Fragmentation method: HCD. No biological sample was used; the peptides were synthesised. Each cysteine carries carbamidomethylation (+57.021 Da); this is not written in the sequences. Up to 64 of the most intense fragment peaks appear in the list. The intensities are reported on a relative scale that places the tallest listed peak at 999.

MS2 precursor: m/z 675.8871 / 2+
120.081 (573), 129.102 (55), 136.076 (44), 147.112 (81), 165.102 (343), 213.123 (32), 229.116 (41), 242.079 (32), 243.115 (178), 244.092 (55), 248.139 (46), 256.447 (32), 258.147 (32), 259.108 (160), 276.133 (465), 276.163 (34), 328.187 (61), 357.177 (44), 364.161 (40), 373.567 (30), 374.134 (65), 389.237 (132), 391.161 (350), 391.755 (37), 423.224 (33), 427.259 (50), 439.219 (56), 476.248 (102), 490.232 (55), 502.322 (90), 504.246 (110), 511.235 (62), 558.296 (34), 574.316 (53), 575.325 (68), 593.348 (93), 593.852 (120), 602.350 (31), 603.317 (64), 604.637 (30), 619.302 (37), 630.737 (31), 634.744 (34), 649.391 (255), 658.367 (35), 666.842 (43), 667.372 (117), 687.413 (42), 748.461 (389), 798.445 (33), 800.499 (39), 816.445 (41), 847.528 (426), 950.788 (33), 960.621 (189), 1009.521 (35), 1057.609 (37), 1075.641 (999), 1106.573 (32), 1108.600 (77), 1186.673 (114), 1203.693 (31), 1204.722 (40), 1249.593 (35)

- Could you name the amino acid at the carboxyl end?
  It is lysine (K).

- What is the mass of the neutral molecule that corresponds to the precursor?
  Multiplying (m/z − 1.00728) by 2 gives a neutral mass of 1349.760 Da.

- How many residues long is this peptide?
  11 residues.

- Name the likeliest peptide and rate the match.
  FQDLVVFILEK
Match probability: 0.99

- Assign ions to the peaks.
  [(120.08, "imm F"), (129.10, "y1-H2O"), (147.11, "y1"), (229.12, "DL internal"), (244.09, "QD internal"), (248.14, "a2"), (258.15, "y2-H2O"), (259.11, "b2-NH3"), (276.13, "b2"), (328.19, "DLV internal"), (357.18, "QDL internal"), (374.13, "b3-NH3"), (389.24, "y3"), (391.16, "b3"), (476.25, "a4"), (502.32, "y4"), (504.25, "b4"), (593.35, "y10-H2O^2"), (593.85, "y10-H2O^2 iso1"), (602.35, "y10^2"), (603.32, "b5"), (649.39, "y5"), (667.37, "precursor-NH3^2"), (748.46, "y6"), (847.53, "y7"), (960.62, "y8"), (1057.61, "b9-H2O"), (1075.64, "y9"), (1203.69, "y10")]